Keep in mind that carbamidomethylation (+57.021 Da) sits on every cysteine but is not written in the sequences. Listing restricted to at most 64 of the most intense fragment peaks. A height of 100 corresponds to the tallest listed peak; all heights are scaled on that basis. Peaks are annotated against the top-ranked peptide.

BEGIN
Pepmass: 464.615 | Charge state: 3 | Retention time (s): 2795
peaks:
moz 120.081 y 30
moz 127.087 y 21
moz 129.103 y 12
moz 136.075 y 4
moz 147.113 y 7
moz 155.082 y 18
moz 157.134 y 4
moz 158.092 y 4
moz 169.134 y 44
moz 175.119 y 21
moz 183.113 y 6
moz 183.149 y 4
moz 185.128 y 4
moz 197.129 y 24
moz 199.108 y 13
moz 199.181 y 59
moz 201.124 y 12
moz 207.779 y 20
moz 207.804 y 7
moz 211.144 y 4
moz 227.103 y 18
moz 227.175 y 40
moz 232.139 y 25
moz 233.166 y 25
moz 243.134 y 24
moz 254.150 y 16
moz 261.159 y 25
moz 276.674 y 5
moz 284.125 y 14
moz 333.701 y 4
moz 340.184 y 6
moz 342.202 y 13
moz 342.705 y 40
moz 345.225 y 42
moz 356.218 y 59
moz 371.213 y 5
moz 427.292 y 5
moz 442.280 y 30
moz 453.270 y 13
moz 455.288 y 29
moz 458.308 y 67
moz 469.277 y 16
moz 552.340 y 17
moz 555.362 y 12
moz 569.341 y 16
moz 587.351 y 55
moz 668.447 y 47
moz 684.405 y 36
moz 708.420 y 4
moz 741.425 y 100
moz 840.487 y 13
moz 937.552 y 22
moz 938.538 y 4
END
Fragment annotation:
ion	m/z
int. GP-CO	127.087
int. GP	155.082
y1-NH3	158.092
int. VP-CO	169.134
y1	175.119
int. VP	197.129
int. PE-CO	199.108
a2	199.181
int. PE	227.103
b2	227.175
y2	232.139
int. LE	243.134
int. PVG	254.150
int. GPE	284.125
y6-H2O++	333.701
int. PEL	340.184
int. LEV	342.202
y6++	342.705
y3	345.225
b3	356.218
y7++	371.213
a4	427.292
int. PELI	453.270
b4	455.288
y4	458.308
y9++	469.277
b5	552.340
y5-H2O	569.341
y5	587.351
y6	684.405
y7	741.425
y8	840.487
y9	937.552
Peptide candidates:
1. ILEVPVGPELIGR | secure, 99%
PTMs: none
Elemental formula: C64H110N16O18
Matched intensity: 77%
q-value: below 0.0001
Protein: ATP synthase subunit alpha (atpA, A0A0J5ZNZ7)
Residues: 94-106
Neutral mass: 1390.823 Da

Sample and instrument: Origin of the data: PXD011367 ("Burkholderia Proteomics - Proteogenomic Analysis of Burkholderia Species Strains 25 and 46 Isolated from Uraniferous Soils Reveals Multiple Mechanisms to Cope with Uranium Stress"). The biological material was derived from Burkholderia sp. H5.7(2011). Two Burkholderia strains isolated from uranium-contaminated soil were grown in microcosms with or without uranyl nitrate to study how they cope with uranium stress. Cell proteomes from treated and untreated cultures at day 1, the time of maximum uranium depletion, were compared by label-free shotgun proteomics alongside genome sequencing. Recorded for this sample: strain: SRS-46; genome: SAMN08567954; material: cells; treatment: untreated (no uranium); dose: 0 µM uranium; time: 1 day; medium: 4 M medium with 0.04% yeast extract. Enzyme: trypsin. Mass spectrometer: Q Exactive.